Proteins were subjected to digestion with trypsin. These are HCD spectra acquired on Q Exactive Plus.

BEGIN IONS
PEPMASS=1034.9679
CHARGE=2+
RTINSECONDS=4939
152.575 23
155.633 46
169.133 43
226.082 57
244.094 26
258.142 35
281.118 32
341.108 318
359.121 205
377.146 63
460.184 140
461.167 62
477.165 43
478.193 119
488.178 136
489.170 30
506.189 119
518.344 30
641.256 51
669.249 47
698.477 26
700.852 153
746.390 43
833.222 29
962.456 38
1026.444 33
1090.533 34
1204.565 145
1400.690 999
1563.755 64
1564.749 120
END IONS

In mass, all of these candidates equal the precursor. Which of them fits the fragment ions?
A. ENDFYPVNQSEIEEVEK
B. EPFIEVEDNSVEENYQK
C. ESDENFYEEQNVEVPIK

A

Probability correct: 99%
Labelled peaks:
- b2-H2O, 226.08
- b2, 244.09
- y2-H2O, 258.14
- b3-H2O, 341.11
- b3, 359.12
- NDF internal, 377.15
- a4, 478.19
- b4-H2O, 488.18
- b4-NH3, 489.17
- b4, 506.19
- a5, 641.26
- b5, 669.25
- y12^2, 700.85
- y6, 746.39
- y8, 962.46
- prec-NH3^2, 1026.44
- y9, 1090.53
- y10, 1204.57
- y12, 1400.69
- y13, 1563.76
- y13 13C, 1564.75